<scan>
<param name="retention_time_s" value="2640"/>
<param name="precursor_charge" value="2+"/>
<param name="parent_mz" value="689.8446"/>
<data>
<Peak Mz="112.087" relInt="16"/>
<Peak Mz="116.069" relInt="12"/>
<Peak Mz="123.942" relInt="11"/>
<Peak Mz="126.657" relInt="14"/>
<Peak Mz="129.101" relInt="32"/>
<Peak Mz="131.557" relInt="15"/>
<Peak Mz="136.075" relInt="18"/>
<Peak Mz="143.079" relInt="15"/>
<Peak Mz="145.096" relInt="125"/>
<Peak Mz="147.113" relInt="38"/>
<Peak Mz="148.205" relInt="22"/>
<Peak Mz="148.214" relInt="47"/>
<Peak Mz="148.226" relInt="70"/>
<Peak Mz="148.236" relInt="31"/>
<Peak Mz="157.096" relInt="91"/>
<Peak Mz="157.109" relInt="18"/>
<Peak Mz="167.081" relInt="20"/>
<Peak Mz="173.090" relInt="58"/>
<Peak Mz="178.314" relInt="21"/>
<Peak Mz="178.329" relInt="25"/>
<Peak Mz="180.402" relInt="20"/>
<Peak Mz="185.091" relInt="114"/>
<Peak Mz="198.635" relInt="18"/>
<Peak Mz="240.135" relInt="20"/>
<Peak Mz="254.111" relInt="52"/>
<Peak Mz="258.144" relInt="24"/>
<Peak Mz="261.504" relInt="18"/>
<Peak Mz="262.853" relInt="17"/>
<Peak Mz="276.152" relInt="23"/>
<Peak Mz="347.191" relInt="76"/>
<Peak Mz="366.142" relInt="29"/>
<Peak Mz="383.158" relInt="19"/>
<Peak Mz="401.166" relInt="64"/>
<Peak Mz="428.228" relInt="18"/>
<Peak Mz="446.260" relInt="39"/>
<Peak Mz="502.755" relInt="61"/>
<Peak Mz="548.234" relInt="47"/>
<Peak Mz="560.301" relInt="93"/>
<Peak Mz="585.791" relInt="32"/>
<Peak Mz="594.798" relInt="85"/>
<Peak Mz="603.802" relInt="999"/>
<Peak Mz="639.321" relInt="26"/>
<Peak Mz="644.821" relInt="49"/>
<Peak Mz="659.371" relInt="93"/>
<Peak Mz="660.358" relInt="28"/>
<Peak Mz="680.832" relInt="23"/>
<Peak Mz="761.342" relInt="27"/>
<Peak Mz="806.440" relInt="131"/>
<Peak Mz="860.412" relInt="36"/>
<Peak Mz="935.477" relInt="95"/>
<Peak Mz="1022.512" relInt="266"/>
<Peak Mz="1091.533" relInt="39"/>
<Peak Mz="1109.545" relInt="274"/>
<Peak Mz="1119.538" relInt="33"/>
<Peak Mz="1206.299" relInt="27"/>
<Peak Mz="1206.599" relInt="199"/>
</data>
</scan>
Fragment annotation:
147.113 y1 +K
276.152 y2 +E
347.191 y3 +A
446.260 y4 +V
560.301 y5 +N
659.371 y6 +V
806.440 y7 +F
935.477 y8 +E
1022.512 y9 +S
1109.545 y10 +S
1206.599 y11 +P
603.802 y11²⁺
639.321 y12²⁺ +A
173.090 b2 +TA
129.101 y1-H2O
258.144 y2-H2O
502.755 y9-H2O²⁺
1091.533 y10-H2O
594.798 y11-H2O²⁺
145.096 a2
157.096 int PS-CO
167.081 int PS-H2O
185.091 int PS
401.166 int PSSE
548.234 int PSSEF
Rank 1: TAPSSEFVNVAEK (prob. 0.99)
Mods: none | Elemental formula: C60H95N15O22 | Explained intensity: 80% | Bond coverage: 12 of 12 | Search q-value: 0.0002 | Order not fixed by the main ion series: none

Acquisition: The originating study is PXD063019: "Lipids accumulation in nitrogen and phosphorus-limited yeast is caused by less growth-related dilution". Species listed for the study: Yarrowia lipolytica and Rhodotorula toruloides. Conditions of this sample: strain: IFO0880; material: cells; method: label-free data-dependent acquisition, Orbitrap Fusion Lumos. Proteolytic enzyme: trypsin. For these spectra the fragmentation method was HCD.